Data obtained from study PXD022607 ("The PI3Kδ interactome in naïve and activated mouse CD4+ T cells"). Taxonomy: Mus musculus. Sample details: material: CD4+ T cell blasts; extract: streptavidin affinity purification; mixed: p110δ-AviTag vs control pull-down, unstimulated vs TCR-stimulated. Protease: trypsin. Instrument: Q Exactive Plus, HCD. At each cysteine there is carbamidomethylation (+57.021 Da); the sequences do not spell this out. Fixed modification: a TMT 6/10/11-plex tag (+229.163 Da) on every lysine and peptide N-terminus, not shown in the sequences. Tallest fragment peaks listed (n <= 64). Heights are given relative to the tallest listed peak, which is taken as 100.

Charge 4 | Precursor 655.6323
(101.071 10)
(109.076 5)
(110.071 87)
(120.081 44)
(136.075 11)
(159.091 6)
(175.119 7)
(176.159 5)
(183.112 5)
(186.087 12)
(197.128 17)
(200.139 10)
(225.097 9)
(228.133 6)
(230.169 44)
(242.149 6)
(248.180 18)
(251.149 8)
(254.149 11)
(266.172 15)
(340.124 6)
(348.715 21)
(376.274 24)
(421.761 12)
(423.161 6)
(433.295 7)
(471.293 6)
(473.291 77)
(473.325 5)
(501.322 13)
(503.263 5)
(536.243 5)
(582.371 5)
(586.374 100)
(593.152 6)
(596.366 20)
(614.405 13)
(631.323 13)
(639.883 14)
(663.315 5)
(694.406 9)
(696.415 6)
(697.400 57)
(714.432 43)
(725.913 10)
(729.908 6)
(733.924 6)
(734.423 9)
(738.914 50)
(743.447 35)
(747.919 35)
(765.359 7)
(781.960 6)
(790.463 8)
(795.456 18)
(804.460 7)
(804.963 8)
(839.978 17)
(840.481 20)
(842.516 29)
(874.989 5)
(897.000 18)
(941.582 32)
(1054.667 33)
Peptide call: TGLIEVVLHSDTIANIQLN[Ammonia-loss]K 0.75
Neutral mass: 2618.500 Da
Assignments: immonium Q at 101.071 | immonium H at 110.071 | internal AN at 186.087 | internal NI-CO at 200.139 | internal HS at 225.097 | internal NI at 228.133 | whole tag at 230.169 | internal IQ at 242.149 | internal LH at 251.149 | internal HSD at 340.124 | y1+ at 376.274 | y2+ at 473.291 | a3+ at 473.325 | b3+ at 501.322 | y3+ at 586.374 | b9++ at 596.366 | b4+ at 614.405 | b10++ at 639.883 | b11++ at 697.400 | y4+ at 714.432 | b12-H2O++ at 738.914 | b5+ at 743.447 | b12++ at 747.919 | b13-H2O++ at 795.456 | b13++ at 804.460 | b13++ isotope at 804.963 | b14++ at 839.978 | b14++ isotope at 840.481 | b6+ at 842.516 | b15++ at 897.000 | b7+ at 941.582 | b8+ at 1054.667